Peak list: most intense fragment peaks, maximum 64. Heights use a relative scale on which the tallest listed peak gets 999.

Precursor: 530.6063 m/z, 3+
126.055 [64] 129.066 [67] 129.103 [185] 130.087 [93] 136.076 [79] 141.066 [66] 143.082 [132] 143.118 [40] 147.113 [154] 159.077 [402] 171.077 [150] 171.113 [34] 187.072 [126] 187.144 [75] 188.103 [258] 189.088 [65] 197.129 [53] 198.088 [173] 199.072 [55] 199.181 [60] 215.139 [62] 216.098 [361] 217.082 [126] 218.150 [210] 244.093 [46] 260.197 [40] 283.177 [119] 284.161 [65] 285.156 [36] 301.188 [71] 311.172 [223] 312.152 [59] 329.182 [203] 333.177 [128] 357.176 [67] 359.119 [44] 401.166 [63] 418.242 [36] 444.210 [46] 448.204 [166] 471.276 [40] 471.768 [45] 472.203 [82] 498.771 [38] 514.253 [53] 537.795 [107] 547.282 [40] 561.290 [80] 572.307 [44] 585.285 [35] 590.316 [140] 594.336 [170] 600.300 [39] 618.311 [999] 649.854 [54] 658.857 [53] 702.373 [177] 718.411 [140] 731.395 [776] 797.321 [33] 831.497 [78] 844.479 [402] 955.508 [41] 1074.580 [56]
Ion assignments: 159.077 is a2; 129.103 is y1-H2O; 702.373 is y12(2+); 594.336 is y10(2+); 147.113 is y1; 718.411 is y6; 590.316 is y5; 187.072 is b2; 537.795 is y9(2+); 130.087 is y1-NH3; 831.497 is y7; 357.176 is LDQ internal; 1074.580 is y9; 649.854 is y11-H2O(2+); 658.857 is y11(2+); 444.210 is SENI internal; 471.768 is y8-NH3(2+); 572.307 is y5-H2O; 471.276 is y8-H2O(2+); 260.197 is y2
Possible identities: {"DASELDQLKSENIK": "99%"}
Mods: none | Formula: C66H112N18O27 | Calculated mass: 1588.7944 Da | Explained intensity: 27% | Backbone bonds with an ion: 9 of 13 | From protein: Outer membrane protein beta-barrel domain-containing protein (PBR_2786, D8DZ73) | Location: 243-256 | Protein's organism: Segatella baroniae | Order taken from the database: D1-A2, D6-Q7, S10-N12
Likely also present: NTLIGIDDAK [z=2] - 216.098 is b2; 218.150 is y2; 329.182 is b3; 333.177 is y3; 448.204 is y4; 561.290 is y5; 618.311 is y6; 731.395 is y7; 844.479 is y8

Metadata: The sample material stems from Segatella baroniae B14. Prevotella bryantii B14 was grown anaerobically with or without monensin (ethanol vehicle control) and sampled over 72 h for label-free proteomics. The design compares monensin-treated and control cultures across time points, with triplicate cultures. Sample details: strain: B14; material: cells; medium: M2-B. Proteins were digested with trypsin. How were the spectra acquired? On Q Exactive HF, using HCD.